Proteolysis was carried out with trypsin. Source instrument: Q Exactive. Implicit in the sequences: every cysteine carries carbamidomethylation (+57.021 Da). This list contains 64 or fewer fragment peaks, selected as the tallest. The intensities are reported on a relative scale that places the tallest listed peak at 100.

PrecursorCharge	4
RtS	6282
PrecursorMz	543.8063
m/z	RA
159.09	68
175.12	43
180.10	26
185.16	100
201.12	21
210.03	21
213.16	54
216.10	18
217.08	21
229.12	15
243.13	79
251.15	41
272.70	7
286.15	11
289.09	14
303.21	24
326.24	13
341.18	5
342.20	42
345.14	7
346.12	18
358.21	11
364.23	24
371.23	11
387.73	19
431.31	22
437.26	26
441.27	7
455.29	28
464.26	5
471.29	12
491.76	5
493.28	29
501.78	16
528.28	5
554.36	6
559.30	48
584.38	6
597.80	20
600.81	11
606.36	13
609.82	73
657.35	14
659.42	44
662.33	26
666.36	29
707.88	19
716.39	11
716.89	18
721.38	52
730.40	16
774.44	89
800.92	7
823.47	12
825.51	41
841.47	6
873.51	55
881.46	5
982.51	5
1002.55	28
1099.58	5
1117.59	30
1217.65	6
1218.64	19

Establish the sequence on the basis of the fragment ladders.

The precursor appears at m/z 543.8063 with charge 4+; its neutral mass is 2171.196 Da.

Beginning at water plus a proton (19.018), read the y ions from the C-terminus:
y1 175.12: +156.10 = R
y2 303.21: +128.09 = K
y3 431.31: +128.10 = K
y5 659.42: +228.11 = a gap (could be D + L/I, or E + V, or M + P, in either order)
y6 774.44: +115.02 = D
y7 873.51: +99.07 = V
y8 1002.55: +129.04 = E
y9 1117.59: +115.04 = possibly D
y10 1218.64: +101.05 = T
From: last y ion; to: whole peptide (MH+); difference: 953.56 = a stretch of undetermined residues

b-ion ladder, read starting at the N-terminus, from a single proton (1.007):
b2 213.16: +212.15 = a gap (could be L/I + V, in either order)
b3 326.24: +113.08 = L/I
b4 455.29: +129.05 = E
b5 554.36: +99.07 = V
b7 841.47: +287.11 = a gap (could be T + W, in either order)

Across the two ladders, b 841.47 to the complement of y 1218.64: 113.10 = L/I

What the steps support is [gap 212.15]LEV[gap 287.11]LT[gap 115.04]EVD[gap 228.11]KKR; they leave the rest open. Any L could be I.

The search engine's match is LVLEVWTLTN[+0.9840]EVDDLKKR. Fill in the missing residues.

The gap of 212.15 is LV, calculated 212.152.
The gap of 287.11 is WT, calculated 287.127.
The gap of 115.04 is N[+0.9840], calculated 115.027.
The gap of 228.11 is DL, calculated 228.111.
Total: 2171.184 Da calculated, 2171.196 Da from the precursor.

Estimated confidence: almost certain
Peak labels: 159.09 = imm(W), 175.12 = y1, 185.16 = a2, 201.12 = internal-EV-CO, 213.16 = b2, 217.08 = internal-TN[+0.9840], 229.12 = internal-EV, 243.13 = internal-LE, 272.70 = y4^2+, 286.15 = internal-VW, 303.21 = y2, 326.24 = b3, 342.20 = internal-VLE, 346.12 = internal-TN[+0.9840]E, 387.73 = y6^2+, 431.31 = y3, 437.26 = y7^2+, 441.27 = internal-VLEV, 455.29 = b4, 501.78 = y8^2+, 528.28 = internal-LEVW, 554.36 = b5, 559.30 = y9^2+, 600.81 = y10-H2O^2+, 609.82 = y10^2+, 657.35 = y11-H2O^2+, 659.42 = y5, 666.36 = y11^2+, 707.88 = y12-H2O^2+, 716.89 = y12^2+, 774.44 = y6, 800.92 = y13-H2O^2+, 823.47 = b7-H2O, 841.47 = b7, 873.51 = y7, 1002.55 = y8, 1099.58 = y9-H2O, 1117.59 = y9, 1218.64 = y10